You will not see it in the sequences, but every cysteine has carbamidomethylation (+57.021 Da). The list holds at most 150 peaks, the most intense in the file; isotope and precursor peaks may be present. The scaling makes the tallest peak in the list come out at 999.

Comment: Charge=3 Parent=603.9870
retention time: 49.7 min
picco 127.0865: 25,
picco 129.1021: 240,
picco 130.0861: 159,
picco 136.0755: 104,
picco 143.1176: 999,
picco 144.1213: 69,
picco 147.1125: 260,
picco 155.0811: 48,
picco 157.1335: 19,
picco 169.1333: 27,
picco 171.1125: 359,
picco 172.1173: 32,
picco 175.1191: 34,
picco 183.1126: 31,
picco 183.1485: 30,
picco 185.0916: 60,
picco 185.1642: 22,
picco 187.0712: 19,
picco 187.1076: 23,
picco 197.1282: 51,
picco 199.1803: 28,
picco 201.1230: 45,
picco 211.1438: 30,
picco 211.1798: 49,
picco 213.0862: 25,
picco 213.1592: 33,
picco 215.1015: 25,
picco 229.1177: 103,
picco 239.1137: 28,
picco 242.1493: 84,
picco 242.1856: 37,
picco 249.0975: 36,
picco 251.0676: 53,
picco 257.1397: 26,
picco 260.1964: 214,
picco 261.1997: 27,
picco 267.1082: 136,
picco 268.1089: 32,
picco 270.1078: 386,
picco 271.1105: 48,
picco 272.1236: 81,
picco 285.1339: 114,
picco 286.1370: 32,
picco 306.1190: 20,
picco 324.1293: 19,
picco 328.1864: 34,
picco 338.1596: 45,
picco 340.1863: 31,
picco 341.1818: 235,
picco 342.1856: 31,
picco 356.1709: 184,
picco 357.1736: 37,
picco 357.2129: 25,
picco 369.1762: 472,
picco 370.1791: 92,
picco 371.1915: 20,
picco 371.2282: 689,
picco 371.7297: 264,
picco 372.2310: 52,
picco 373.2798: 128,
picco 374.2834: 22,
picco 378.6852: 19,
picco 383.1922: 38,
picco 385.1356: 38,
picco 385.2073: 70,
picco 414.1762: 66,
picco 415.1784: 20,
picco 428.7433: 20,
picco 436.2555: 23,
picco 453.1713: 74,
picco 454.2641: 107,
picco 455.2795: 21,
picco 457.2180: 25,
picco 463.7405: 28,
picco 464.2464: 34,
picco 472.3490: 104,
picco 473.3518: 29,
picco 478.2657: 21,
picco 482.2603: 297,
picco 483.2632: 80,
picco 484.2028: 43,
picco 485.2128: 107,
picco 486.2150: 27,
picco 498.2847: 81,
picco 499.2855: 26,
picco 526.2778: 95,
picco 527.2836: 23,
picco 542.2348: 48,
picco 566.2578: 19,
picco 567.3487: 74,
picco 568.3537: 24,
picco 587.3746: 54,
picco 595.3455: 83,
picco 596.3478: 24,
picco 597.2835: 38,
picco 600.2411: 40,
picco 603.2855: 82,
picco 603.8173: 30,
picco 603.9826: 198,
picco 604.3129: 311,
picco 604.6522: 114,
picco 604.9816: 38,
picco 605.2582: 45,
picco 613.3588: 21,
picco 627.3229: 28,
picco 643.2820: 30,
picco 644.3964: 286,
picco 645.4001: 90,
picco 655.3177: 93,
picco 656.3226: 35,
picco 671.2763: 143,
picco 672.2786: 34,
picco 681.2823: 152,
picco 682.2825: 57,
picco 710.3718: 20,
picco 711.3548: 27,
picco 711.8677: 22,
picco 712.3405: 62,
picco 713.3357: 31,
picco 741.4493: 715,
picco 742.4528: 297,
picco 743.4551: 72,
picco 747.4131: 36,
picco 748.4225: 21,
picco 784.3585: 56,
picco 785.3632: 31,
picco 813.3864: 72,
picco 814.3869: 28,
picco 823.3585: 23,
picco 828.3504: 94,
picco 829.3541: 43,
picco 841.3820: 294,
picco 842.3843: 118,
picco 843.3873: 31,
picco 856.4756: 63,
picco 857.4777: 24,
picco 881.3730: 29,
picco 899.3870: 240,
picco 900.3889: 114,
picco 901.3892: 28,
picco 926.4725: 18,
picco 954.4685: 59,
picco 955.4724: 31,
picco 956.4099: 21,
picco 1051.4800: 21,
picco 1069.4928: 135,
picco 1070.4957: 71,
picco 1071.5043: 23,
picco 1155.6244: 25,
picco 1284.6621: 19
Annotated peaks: a2 (143.1176), y7 (741.4493), y7++ (371.2282), internal-PGDV (369.1762), internal-DPG (270.1078), b2 (171.1125), precursor+++ iso1 (604.3129), y7 iso1 (742.4528), internal-PGDVI (482.2603), b8 (841.3820), y6 (644.3964), y7++ iso1 (371.7297), y1 (147.1125), y1-H2O (129.1021), y2 (260.1964), precursor+++ (603.9826), internal-AFH (356.1709), y1-NH3 (130.0861), internal-HE (267.1082), b10 (1069.4928), y3 (373.2798), b8 iso1 (842.3843), internal-FH (285.1339), precursor+++ iso2 (604.6522), internal-AFHE (485.2128), y4 (472.3490), internal-LD (229.1177), b5 (526.2778), b6 (655.3177), internal-PGDV iso1 (370.1791), y6 iso1 (645.4001), b3 (242.1493), internal-PGDVIL (595.3455), a5 (498.2847), internal-GDV (272.1236), internal-PGDVI iso1 (483.2632), internal-HEGE (453.1713), a8 (813.3864), y7 iso2 (743.4551), b10 iso1 (1070.4957), internal-GDVI (385.2073), a2 iso1 (144.1213), internal-FHE (414.1762), y8 (856.4756), b7 (712.3405), internal-DP-CO (185.0916), b9 (954.4685), y5 (587.3746), y7++ iso2 (372.2310), internal-DPG iso1 (271.1105), internal-PG (155.0811), internal-LD-CO (201.1230), internal-DPGD (385.1356), internal-LDPG (383.1922), precursor+++ iso3 (604.9816), internal-AFH iso1 (357.1736), y2-H2O (242.1856), internal-HE-H2O (249.0975), b6 iso1 (656.3226), internal-DVI (328.1864), internal-VI (213.1592), internal-FH iso1 (286.1370), internal-HE iso1 (268.1089), b2 iso1 (172.1173), b9 iso1 (955.4724), b8 iso2 (843.3873), y4 iso1 (473.3518), internal-HE-CO (239.1137), a8 iso1 (814.3869), a6 (627.3229), y2 iso1 (261.1997), internal-AFHE iso1 (486.2150), internal-FH-CO (257.1397), a5 iso1 (499.2855), internal-DP (213.0862), internal-PG-CO (127.0865), internal-DV (215.1015), y11 (1155.6244), y8 iso1 (857.4777), internal-PGDVIL iso1 (596.3478), b10 iso2 (1071.5043), b5 iso1 (527.2836), internal-DV-CO (187.1076), internal-VI-CO (185.1642), y3 iso1 (374.2834), b10-H2O (1051.4800), internal-GELD (415.1784), y8++ (428.7433), internal-HEG-H2O (306.1190), internal-EG (187.0712), y12 (1284.6621), internal-HEG (324.1293), a9 (926.4725)
Peptide: GLAFHEGELDPGDVILK
Confidence in the match: confident
Formula: C82H128N20O26 | Theoretical neutral mass: 1808.9309 Da | Precursor error: +4.6 ppm | Intensity explained: 79% | Bond coverage: 14 of 16 | Measured neutral mass: 1808.939 Da | Order taken from the database: G1-L2, F4-H5

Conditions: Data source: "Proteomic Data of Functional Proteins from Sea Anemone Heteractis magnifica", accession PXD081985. Recorded for this sample: organism: Heteractis magnifica; material: tentacle tissue. Cleaved with trypsin. Spectra were acquired by HCD fragmentation; the instrument was Q Exactive.